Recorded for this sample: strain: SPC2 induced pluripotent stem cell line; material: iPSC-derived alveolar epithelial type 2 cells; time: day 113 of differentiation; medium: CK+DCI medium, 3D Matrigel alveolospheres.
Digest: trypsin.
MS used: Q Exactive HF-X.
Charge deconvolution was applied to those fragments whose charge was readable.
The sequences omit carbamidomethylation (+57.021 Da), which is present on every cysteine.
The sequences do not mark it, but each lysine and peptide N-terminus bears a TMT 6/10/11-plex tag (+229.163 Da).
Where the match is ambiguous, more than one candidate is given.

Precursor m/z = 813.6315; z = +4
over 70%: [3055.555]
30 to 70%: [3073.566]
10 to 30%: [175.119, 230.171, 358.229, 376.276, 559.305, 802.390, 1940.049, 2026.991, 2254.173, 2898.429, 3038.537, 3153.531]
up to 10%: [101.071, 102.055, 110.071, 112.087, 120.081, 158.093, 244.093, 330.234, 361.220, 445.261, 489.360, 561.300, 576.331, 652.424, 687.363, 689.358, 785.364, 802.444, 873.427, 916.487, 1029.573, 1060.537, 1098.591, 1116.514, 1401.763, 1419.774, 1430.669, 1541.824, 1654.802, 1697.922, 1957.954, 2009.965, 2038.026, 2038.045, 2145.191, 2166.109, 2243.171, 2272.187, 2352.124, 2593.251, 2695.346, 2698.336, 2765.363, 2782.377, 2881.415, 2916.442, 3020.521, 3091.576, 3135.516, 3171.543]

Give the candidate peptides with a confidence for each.
QSNQDAQDIERAS(ph)FRS(ph)LNLQAESVR - 99%

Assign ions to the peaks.
y(1) +R 175.119; y(3) +SV 361.220; y(5) +AE 561.300; y(6) +Q 689.358; y(7) +L 802.444; y(8) +N 916.487; y(9) +L 1029.573; b(1) +Q 358.229; b(2) +S 445.261; b(3) +N 559.305; b(4) +Q 687.363; b(5) +D 802.390; b(6) +A 873.427; b(8) +QD 1116.514; y(1)-NH3 158.093; y(10)-H3PO4 1098.591; y(12)-H3PO4 1401.763; y(17)-H3PO4 2038.026; b(5)-NH3 785.364; b(13)-H3PO4 1654.802; b(15)-H3PO4 1957.954; b(20)-H3PO4 2593.251; a(1) 330.234; Q immonium 101.071; E immonium 102.055; R-NH3 immonium 112.087; F immonium 120.081; whole tag 230.171